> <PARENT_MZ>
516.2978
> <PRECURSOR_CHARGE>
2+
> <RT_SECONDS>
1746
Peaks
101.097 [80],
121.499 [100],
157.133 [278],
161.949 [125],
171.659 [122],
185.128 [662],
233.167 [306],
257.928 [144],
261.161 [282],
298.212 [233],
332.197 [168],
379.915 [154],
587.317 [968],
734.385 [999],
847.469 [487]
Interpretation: LALFAPGQSK
Est. probability: 0.80
Competing matches: none of these (prob. 0.20)
Fragment annotation: 587.32: y6, 734.39: y7, 847.47: y8, 185.13: b2, 298.21: b3, 157.13: a2, 233.17: internal LF-CO, 261.16: internal LF, 332.20: internal ALF

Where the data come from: Sample species: Ferrimicrobium acidiphilum DSM 19497. Sample conditions: strain: DSM 19497; material: cells. The digestion used trypsin. Instrument: Orbitrap Fusion, HCD.